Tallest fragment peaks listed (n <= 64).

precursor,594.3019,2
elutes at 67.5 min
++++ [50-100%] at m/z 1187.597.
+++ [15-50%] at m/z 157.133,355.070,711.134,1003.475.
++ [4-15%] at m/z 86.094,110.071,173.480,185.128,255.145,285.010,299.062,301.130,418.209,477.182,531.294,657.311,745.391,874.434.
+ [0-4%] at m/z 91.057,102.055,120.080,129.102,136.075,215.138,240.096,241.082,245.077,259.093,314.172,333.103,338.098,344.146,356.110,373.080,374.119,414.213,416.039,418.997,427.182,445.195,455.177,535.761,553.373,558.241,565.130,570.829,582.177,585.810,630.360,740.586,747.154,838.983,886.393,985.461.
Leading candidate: ALEEDVIYHV (0.99)
Precursor error: +1.9 ppm
Intensity explained: 71%
Bonds covered: 8 of 9
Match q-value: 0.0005
Protein match: E3 ubiquitin-protein ligase UHRF1 (UHRF1, Q96T88)
Measured neutral mass: 1186.589 Da
Residues whose order the peaks leave open: A1-L2
Annotated peaks: precursor at 1187.597, y8 at 1003.475, a2 at 157.133, y7 at 874.434, y4 at 531.294, y2 at 255.145, b2 at 185.128, imm L/I at 86.094, y6 at 745.391, y3 at 418.209, b6 at 657.311, imm H at 110.071, int YH at 301.130, int EED-18 at 356.110, y5 at 630.360, b3 at 314.172, imm Y at 136.075, b9(2+) at 535.761, y8-18 at 985.461, int EE-18 at 241.082, int EE at 259.093, b5 at 558.241, imm E at 102.055, int EED at 374.119, int EDV at 344.146, int IYH at 414.213, int ED at 245.077

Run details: The sample derives from Homo sapiens. Conditions of this sample: run type: fraction series; strain: SK-N-MC expressing HLA-A*02:01; material: cells; health: Ewing sarcoma; treatment: untreated; extract: HLA class I peptides (bb7.2 immunoprecipitation); fraction: 2. Keep in mind that nobody digested this sample with a protease before measuring it. Data acquired on Orbitrap Fusion.